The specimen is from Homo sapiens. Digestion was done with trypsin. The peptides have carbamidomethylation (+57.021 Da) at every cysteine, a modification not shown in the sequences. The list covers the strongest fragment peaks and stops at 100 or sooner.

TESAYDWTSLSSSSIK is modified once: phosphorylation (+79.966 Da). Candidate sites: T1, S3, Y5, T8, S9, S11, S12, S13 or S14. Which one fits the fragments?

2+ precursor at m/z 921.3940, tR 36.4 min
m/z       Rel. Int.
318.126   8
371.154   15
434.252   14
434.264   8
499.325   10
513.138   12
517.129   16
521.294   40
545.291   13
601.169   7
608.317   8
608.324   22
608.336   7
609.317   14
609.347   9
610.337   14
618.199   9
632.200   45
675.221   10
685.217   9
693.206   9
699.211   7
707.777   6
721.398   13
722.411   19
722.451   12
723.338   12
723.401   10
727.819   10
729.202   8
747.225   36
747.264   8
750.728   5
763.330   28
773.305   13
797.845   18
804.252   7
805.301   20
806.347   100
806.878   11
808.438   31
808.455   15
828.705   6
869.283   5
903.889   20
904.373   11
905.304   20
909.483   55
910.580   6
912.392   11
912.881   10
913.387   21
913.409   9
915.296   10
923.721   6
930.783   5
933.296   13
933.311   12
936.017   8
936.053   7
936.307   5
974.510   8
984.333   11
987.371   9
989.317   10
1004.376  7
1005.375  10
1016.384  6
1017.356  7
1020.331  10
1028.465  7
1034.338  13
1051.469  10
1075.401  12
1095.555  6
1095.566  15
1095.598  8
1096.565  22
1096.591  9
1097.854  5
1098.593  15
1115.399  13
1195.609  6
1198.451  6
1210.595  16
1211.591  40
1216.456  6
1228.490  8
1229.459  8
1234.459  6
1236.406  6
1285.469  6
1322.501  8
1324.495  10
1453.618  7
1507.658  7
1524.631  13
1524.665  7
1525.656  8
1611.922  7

For b3 at 318.126, y12 at 1453.618 and y13 at 1524.665, Y5 gives a match and placement on S3 gives none. The assignment to Y5 agrees with b5 at 632.200, b6 at 747.225 and y9 at 909.483, while the assignment to T8 does not. What is seen for b3 at 318.126, y14^2+ at 806.347 and y13 at 1524.665 fits Y5 and does not fit T1. The position is Y5, as in TESAY[Phospho]DWTSLSSSSIK.

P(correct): 99%
Labelled peaks: 318.13 -> b3, 371.15 -> b4-H2O, 434.26 -> y4, 517.13 -> internal SAY[Phospho]D, 521.29 -> y5, 608.32 -> y6, 632.20 -> b5, 721.40 -> y7, 729.20 -> b6-H2O, 747.23 -> b6, 797.85 -> y14-NH3^2+, 806.35 -> y14^2+, 808.44 -> y8, 905.30 -> a7, 909.48 -> y9, 912.39 -> prec-H2O^2+, 912.88 -> prec-NH3^2+, 913.39 -> prec-NH3^2+ isotope, 915.30 -> b7-H2O, 933.30 -> b7, 1034.34 -> b8, 1095.57 -> y10, 1210.60 -> y11, 1216.46 -> b10-H2O, 1234.46 -> b10, 1453.62 -> y12, 1507.66 -> y13-NH3, 1524.67 -> y13, 1525.66 -> y13 isotope